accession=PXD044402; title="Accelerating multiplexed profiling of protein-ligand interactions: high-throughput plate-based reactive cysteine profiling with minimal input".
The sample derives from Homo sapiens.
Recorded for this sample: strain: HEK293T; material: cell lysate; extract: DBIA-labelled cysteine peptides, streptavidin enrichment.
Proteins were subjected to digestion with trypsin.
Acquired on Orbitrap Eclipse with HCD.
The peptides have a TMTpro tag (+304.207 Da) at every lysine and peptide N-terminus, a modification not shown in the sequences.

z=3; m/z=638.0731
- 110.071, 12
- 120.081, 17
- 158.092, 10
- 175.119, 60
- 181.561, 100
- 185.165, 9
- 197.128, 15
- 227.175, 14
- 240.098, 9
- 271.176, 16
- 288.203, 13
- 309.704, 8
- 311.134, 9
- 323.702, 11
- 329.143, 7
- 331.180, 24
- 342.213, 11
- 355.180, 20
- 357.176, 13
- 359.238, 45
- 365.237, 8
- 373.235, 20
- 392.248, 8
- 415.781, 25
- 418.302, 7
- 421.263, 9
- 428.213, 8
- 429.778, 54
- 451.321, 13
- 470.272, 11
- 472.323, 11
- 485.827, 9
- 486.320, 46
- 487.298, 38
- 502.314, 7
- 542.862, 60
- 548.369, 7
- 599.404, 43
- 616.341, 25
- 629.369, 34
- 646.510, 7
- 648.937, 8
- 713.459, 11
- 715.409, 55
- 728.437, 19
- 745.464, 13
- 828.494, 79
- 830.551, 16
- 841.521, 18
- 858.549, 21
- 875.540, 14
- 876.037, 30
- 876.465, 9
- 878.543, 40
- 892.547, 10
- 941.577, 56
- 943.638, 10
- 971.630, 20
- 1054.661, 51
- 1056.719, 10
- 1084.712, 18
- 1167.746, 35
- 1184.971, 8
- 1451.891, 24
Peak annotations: 158.092 is y(1)-NH3 | 175.119 is y(1) | 227.175 is internal LI | 271.176 is y(2)-NH3 | 288.203 is y(2) | 311.134 is internal EQA-H2O | 323.702 is b(3)++ | 329.143 is internal EQA | 342.213 is y(3)-NH3 | 357.176 is internal VEQ | 359.238 is y(3) | 373.235 is b(4)++ | 421.263 is b(5)-NH3++ | 428.213 is internal VEQA | 429.778 is b(5)++ | 470.272 is y(4)-NH3 | 486.320 is b(6)++ | 487.298 is y(4) | 542.862 is b(7)++ | 599.404 is b(8)++ | 616.341 is y(5) | 629.369 is b(3)-NH3 | 648.937 is b(9)++ | 713.459 is b(10)++ | 715.409 is y(6) | 728.437 is b(4)-NH3 | 745.464 is b(4) | 828.494 is y(7) | 830.551 is a(5) | 841.521 is b(5)-NH3 | 858.549 is b(5) | 941.577 is y(8) | 943.638 is a(6) | 971.630 is b(6) | 1054.661 is y(9) | 1056.719 is a(7) | 1084.712 is b(7) | 1167.746 is y(10) | 1451.891 is y(13)
Peptide call: RGQVLILLVEQALR (prob. 99%)
PTMs: only the fixed ones | Organism: Homo sapiens | Neutral mass: 1911.197 Da